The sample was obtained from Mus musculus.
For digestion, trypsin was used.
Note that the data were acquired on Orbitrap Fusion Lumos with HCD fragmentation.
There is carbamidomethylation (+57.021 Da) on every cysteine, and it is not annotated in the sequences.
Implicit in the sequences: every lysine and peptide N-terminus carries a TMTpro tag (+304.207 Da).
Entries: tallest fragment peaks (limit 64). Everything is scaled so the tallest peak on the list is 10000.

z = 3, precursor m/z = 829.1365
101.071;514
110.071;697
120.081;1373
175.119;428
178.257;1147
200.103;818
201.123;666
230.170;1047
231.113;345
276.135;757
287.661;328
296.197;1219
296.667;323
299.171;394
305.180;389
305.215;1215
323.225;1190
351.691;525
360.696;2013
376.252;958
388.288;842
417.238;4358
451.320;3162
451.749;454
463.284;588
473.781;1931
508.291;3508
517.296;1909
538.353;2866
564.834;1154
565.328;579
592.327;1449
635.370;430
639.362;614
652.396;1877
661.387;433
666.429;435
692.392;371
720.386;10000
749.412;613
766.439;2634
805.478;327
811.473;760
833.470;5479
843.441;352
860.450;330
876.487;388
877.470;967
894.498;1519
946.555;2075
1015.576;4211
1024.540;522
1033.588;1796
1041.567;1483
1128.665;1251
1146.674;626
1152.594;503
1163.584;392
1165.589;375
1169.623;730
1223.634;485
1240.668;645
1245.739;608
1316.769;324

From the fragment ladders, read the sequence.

The precursor, m/z 829.1365 with charge state 3+, has neutral mass 2484.388 Da.

Take water plus a proton (19.018) as the start and read the y series from the C-terminus:
y1 451.320: +432.302 = K(+304.21)
y2 538.353: +87.033 = S
y3 652.396: +114.043 = N
y4 766.439: +114.043 = N
y5 894.498: +128.059 = Q
y6 1041.567: +147.069 = F
y7 1169.623: +128.056 = Q
y8 1240.668: +71.045 = A
Subtracting the last y ion from MH+: 1244.73 = a gap that this step does not resolve

Take a proton (1.007) as the start and read the b series from the N-terminus:
b1 376.252: +375.245 = A with the terminal +304.21
b2 463.284: +87.032 = S
b3 592.327: +129.043 = E
b4 720.386: +128.059 = Q
b5 833.470: +113.084 = L/I
b6 946.555: +113.085 = L/I
b7 1033.588: +87.033 = S
b8 1146.674: +113.086 = L/I
b9 1245.739: +99.065 = V
b10 1316.769: +71.030 = A

The peptide matched here is ASEQILSLVAQFQNNSK; its mass is calculated as 2484.383 Da. The masses do not tell L from I, so that choice is not read from the ladders.

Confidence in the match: 99%
Peak assignments: 451.320 -> y1, 538.353 -> y2, 652.396 -> y3, 766.439 -> y4, 894.498 -> y5, 1041.567 -> y6, 1169.623 -> y7, 1240.668 -> y8, 376.252 -> b1, 463.284 -> b2, 592.327 -> b3, 720.386 -> b4, 833.470 -> b5, 946.555 -> b6, 1033.588 -> b7, 1146.674 -> b8, 1245.739 -> b9, 1316.769 -> b10, 635.370 -> y3-NH3, 749.412 -> y4-NH3, 876.487 -> y5-H2O, 877.470 -> y5-NH3, 1024.540 -> y6-NH3, 1152.594 -> y7-NH3, 1223.634 -> y8-NH3, 1015.576 -> b7-H2O, 1128.665 -> b8-H2O, 692.392 -> a4, 805.478 -> a5, 200.103 -> AQ internal, 201.123 -> LS internal, 276.135 -> QF internal, 299.171 -> VAQ internal, 101.071 -> imm(Q), 120.081 -> imm(F), 305.215 -> whole tag